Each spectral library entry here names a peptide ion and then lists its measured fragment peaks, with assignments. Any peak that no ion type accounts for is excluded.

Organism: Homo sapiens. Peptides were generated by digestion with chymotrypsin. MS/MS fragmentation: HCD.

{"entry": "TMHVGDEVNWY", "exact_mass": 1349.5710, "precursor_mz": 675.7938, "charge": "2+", "peakList": {"136.08": [12, "imm(Y)"], "159.09": [100, "imm(W)"], "182.08": [18, "y1+"], "237.14": [5, "HV internal"], "273.14": [14, "NW-CO internal"], "301.13": [11, "NW internal"], "368.16": [18, "y2+"], "370.16": [27, "b3+"], "465.18": [5, "y3-NH3+"], "469.22": [18, "b4+"], "526.25": [4, "b5+"], "551.24": [5, "y9-NH3++"], "585.26": [5, "b10++"], "641.27": [14, "b6+"], "742.32": [5, "a7+"], "752.30": [4, "b7-H2O+"], "770.32": [41, "b7+"], "841.39": [8, "a8+"], "851.37": [5, "b8-H2O+"], "865.34": [4, "y7-NH3+"], "869.38": [39, "b8+"], "955.43": [9, "a9+"], "965.42": [5, "b9-H2O+"], "966.41": [5, "b9-NH3+"], "983.43": [100, "b9+"], "1169.51": [9, "b10+"]}}
Match confidence: 0.99

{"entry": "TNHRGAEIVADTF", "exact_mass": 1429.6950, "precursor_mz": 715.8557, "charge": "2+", "peakList": {"166.09": [18, "y1+"], "189.09": [7, "DT-CO internal"], "217.08": [24, "DT internal"], "249.12": [12, "y2-H2O+"], "267.13": [46, "y2+"], "286.14": [7, "VAD internal"], "288.12": [17, "ADT internal"], "364.15": [16, "y3-H2O+"], "383.68": [31, "b7++"], "387.19": [8, "VADT internal"], "435.19": [16, "y4-H2O+"], "440.23": [85, "b8++"], "489.76": [68, "b9++"], "525.28": [35, "b10++"], "574.28": [7, "b11-NH3++"], "582.79": [100, "b11++"], "624.31": [15, "b12-H2O++"], "633.32": [28, "b12++"], "637.32": [7, "b6+"], "706.85": [16, "prec-H2O++"], "766.36": [45, "b7+"], "879.45": [62, "b8+"], "950.52": [20, "a9+"], "978.51": [70, "b9+"], "1021.56": [11, "a10+"], "1049.55": [42, "b10+"], "1164.58": [50, "b11+"]}}
Match confidence: 0.99

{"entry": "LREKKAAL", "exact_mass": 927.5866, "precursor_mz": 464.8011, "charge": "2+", "peakList": {"132.10": [14, "y1+"], "143.08": [10, "AA internal"], "200.14": [27, "KA internal"], "203.14": [19, "y2+"], "253.17": [6, "b2-NH3+"], "319.21": [10, "b5-H2O++"], "328.22": [18, "b5++"], "354.73": [28, "b6-H2O++"], "363.74": [45, "b6++"], "390.25": [15, "b7-H2O++"], "399.25": [100, "b7++"], "408.26": [51, "y7++"], "455.80": [19, "prec-H2O++"], "456.29": [14, "prec-NH3++"], "527.33": [11, "b4+"], "655.43": [27, "b5+"], "698.47": [6, "a6+"], "726.46": [18, "b6+"]}}
Match confidence: 0.98

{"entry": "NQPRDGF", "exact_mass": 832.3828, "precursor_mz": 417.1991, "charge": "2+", "peakList": {"88.04": [2, "imm(D)"], "120.08": [22, "imm(F)"], "166.09": [10, "y1+"], "215.11": [2, "a2+"], "223.11": [2, "y2+"], "226.08": [18, "b2-NH3+"], "243.11": [9, "b2+"], "254.16": [8, "PR internal"], "296.15": [5, "y5++"], "326.15": [4, "b6-NH3++"], "351.17": [7, "y6-H2O++"], "369.19": [3, "PRD internal"], "426.21": [2, "PRDG internal"], "477.21": [4, "y4-NH3+"], "494.24": [6, "y4+"], "573.28": [2, "y5-H2O+"], "574.26": [5, "y5-NH3+"], "591.29": [100, "y5+"], "702.32": [4, "y6-NH3+"]}}
Match confidence: 0.99

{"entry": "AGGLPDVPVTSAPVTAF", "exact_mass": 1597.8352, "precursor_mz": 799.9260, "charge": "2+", "peakList": {"145.10": [16, "TA-CO internal"], "166.09": [38, "y1+"], "169.13": [18, "VP-CO internal"], "173.09": [43, "TA internal"], "186.09": [17, "b3+"], "197.13": [22, "VP internal"], "213.09": [18, "PD internal"], "237.12": [27, "y2+"], "271.18": [58, "a4+"], "280.17": [71, "PVT-H2O internal"], "298.18": [38, "PVT internal"], "299.17": [29, "b4+"], "312.16": [38, "PDV internal"], "338.17": [20, "y3+"], "369.21": [18, "APVT internal"], "383.19": [12, "GLPD internal"], "456.25": [37, "PVTSA internal"], "493.24": [13, "b6-H2O+"], "508.28": [13, "PDVPV internal"], "534.29": [65, "y5+"], "582.33": [65, "a7+"], "592.31": [20, "b7-H2O+"], "610.32": [100, "b7+"], "806.44": [29, "b9+"], "989.53": [38, "y10+"], "1047.55": [31, "b12-H2O+"], "1065.56": [60, "b12+"]}}
Match confidence: 0.99